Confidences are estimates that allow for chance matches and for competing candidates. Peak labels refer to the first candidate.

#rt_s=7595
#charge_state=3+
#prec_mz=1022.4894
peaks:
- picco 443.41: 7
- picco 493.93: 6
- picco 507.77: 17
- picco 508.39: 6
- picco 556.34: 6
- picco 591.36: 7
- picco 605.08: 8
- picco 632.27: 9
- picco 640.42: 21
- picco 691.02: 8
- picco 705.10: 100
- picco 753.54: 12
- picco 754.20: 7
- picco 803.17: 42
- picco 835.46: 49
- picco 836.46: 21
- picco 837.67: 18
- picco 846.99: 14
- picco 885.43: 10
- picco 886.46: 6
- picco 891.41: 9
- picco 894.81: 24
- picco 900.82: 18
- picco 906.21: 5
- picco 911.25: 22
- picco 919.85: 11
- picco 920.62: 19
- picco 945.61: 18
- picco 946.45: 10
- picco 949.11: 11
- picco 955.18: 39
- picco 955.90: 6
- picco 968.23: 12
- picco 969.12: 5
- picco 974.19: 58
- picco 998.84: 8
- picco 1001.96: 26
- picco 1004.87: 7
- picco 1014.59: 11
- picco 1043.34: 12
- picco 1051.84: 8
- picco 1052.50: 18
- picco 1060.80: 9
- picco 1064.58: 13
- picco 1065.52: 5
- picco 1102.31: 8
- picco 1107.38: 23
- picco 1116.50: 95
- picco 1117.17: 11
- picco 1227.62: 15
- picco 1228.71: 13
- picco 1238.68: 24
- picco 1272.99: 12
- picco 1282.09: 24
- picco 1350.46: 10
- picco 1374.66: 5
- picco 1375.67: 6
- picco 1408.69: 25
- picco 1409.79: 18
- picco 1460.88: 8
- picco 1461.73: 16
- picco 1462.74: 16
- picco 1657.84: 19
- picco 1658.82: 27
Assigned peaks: b6++ (443.41), b7++ (507.77), b8++ (556.34), y5 (591.36), b9++ (605.08), b10++ (640.42), b11++ (705.10), b12++ (753.54), b13++ (803.17), y7 (835.46), y7 M+1 (836.46), b6 (885.43), b6 M+1 (886.46), b22+++ (900.82), b15-H2O++ (911.25), b15++ (919.85), b23+++ (955.18), b24+++ (974.19), b16++ (1001.96), b7 (1014.59), b17-H2O++ (1043.34), b17++ (1052.50), y9 (1064.58), y9 M+1 (1065.52), b18-H2O++ (1107.38), b18++ (1116.50), y10 (1227.62), y10 M+1 (1228.71), b21++ (1282.09), b22++ (1350.46), y11 (1374.66), b11 (1408.69), b11 M+1 (1409.79), y12 (1461.73), y12 M+1 (1462.74), y14 (1657.84)
Shortlist: {"(+229.16)-ERPGSEEPPAEPVSFYTQPFSHYGQ": 0.99}
Mods: a TMT 6/10/11-plex tag on the N-terminus; Chemical formula: C136[13C]4H198N33[15N]O44; Intensity explained: 72%; Organism: Homo sapiens; Neutral mass: 3064.446 Da; Termini: one end was not made by the enzyme

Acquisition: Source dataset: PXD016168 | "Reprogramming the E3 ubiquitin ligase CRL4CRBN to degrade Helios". organism=Homo sapiens. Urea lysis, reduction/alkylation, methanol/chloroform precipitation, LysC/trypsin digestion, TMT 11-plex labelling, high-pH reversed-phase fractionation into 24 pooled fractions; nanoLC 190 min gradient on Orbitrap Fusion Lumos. Sample details: run type: fraction series; strain: Jurkat; material: cells; health: T-cell acute lymphoblastic leukemia cell line; time: 4 hours; tmt channels: vehicle (DMSO) x3, ALV1 1 µM, ALV2 1 µM; fraction: 17. The proteins had been digested by trypsin. Recorded with CID fragmentation (instrument: Orbitrap Fusion Lumos). Fragment masses are of low resolution, good to about 0.5 m/z.